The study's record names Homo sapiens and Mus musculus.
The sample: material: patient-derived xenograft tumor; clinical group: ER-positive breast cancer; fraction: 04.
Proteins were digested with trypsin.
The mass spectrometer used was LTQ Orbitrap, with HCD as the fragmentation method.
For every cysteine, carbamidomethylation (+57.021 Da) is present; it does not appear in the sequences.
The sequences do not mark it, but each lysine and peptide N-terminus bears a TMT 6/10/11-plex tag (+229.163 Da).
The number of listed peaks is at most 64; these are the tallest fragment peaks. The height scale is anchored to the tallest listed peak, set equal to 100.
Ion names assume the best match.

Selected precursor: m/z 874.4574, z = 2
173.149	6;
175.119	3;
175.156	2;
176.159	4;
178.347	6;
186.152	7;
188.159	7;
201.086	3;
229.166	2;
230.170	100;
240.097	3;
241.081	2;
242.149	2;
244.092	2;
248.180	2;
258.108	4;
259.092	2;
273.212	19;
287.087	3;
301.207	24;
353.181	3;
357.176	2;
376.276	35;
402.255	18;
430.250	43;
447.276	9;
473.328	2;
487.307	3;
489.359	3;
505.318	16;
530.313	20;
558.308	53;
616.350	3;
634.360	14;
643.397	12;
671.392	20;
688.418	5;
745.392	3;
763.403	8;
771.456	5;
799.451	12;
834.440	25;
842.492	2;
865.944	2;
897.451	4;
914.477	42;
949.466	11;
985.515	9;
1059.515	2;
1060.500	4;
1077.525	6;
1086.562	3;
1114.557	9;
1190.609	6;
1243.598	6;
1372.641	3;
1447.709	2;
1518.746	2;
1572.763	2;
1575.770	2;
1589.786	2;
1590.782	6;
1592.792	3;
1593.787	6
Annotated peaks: 376.276 is y1; 505.318 is y2; 634.360 is y3; 763.403 is y4; 834.440 is y5; 949.466 is y6; 1077.525 is y7; 1190.609 is y8; 1447.709 is y10; 301.207 is b1; 430.250 is b2; 558.308 is b3; 671.392 is b4; 799.451 is b5; 914.477 is b6; 985.515 is b7; 1114.557 is b8; 1243.598 is b9; 1372.641 is b10; 487.307 is y2-H2O; 616.350 is y3-H2O; 745.392 is y4-H2O; 1059.515 is y7-H2O; 1060.500 is y7-NH3; 897.451 is b6-NH3; 273.212 is a1; 402.255 is a2; 530.313 is a3; 643.397 is a4; 771.456 is a5; 1086.562 is a8; 865.944 is precursor-NH3^2; 201.086 is int. AE; 240.097 is int. EQ-H2O; 241.081 is int. EE-H2O; 242.149 is int. QL; 244.092 is int. QD; 258.108 is int. EQ; 259.092 is int. EE; 357.176 is int. LQD; 230.170 is whole tag
Candidates:
- AEQLQDAEEEK, 0.99
Mods: only the fixed ones | Chemical formula: C68[13C]8H124N16[15N]2O28 | Precursor mass error: -2.2 ppm | Intensity explained: 86% | Bond coverage: 10 of 10 | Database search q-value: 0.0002 | Neutral mass: 1746.900 Da